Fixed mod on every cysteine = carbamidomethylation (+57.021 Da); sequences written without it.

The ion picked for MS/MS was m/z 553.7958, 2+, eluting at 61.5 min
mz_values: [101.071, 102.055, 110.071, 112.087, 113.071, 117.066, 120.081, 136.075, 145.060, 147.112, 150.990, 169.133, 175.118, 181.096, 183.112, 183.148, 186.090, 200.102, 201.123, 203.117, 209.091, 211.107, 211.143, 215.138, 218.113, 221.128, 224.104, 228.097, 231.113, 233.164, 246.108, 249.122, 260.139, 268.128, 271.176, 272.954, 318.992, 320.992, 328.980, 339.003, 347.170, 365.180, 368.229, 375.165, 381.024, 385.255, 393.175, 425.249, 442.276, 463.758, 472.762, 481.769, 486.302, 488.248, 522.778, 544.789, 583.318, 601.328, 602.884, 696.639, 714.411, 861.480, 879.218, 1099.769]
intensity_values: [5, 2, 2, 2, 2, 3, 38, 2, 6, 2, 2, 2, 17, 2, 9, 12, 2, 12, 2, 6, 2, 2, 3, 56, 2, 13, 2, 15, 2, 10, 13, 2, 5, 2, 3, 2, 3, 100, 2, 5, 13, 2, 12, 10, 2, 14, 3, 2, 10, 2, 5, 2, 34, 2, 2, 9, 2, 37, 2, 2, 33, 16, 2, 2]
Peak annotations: imm R-17 112.09; a2 117.07; imm F 120.08; b2 145.06; y1 175.12; internal PI-28 183.15; internal PI 211.14; a3 218.11; internal TF-28 221.13; b3-18 228.10; internal TF-18 231.11; b3 246.11; internal TF 249.12; y2-17 271.18; a4 365.18; y3-17 368.23; b4-18 375.17; y3 385.26; b4 393.18; y8-18^2+ 472.76; y8^2+ 481.77; y4 486.30; b5-18 488.25; precursor-18^2+ 544.79; y5-18 583.32; y5 601.33; y6 714.41; y7 861.48
Candidate sequences:
* SGTFIDTPIR, 0.99
Mods: none | Monoisotopic mass: 1105.5768 Da | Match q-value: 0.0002 | Taxon: Brugia malayi | Residues the ladder does not order: S1-G2, P8-I9

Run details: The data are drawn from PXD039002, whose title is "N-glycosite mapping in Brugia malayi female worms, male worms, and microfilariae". The biological material was derived from Brugia malayi. Experimental condition: material: whole worms; time: adult female; treatment: PNGase F deglycosylation in 18O water; extract: total tryptic peptides (no enrichment). Proteins were subjected to digestion with trypsin. MS2 spectra: HCD, acquired on Q Exactive.